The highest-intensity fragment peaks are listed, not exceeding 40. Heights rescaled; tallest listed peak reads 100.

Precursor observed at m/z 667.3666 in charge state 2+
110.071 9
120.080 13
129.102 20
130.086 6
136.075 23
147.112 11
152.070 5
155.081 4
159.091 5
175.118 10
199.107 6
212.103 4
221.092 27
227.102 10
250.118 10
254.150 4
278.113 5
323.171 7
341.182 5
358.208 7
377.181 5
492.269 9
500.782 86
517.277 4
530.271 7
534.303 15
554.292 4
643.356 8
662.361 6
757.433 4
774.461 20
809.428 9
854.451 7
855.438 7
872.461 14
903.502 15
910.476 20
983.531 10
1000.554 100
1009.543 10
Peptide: YGIPEFRLPNK
Match confidence: 99%
PTMs: none
Chemical formula: C63H96N16O16
Precursor error: -0.3 ppm
Matched intensity: 71%
Measured neutral mass: 1332.719 Da
Order not fixed by the main ion series: Y1-G2, F6-L8, P9-N10
Assigned peaks: 120.080 (imm. F); 129.102 (y1-H2O); 130.086 (y1-NH3); 136.075 (imm. Y); 147.112 (y1); 199.107 (internal PE-CO); 212.103 (internal PN); 221.092 (b2); 227.102 (internal PE); 341.182 (y3-NH3); 358.208 (y3); 492.269 (y8-NH3^2+); 500.782 (y8^2+); 530.271 (internal PEFR); 643.356 (internal PEFRL); 757.433 (y6-NH3); 774.461 (y6); 903.502 (y7); 983.531 (y8-NH3); 1000.554 (y8)

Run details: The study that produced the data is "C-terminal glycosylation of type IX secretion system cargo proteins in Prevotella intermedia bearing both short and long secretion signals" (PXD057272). Taxon: Prevotella intermedia ATCC 25611 = DSM 20706. Conditions of this sample: strain: ATCC 25611; medium: brain-heart infusion and tryptic soy broth with hemin, vitamin K and cysteine; time: 24 h growth. Proteins were cut into peptides with trypsin. Instrument of acquisition: Orbitrap Fusion Lumos.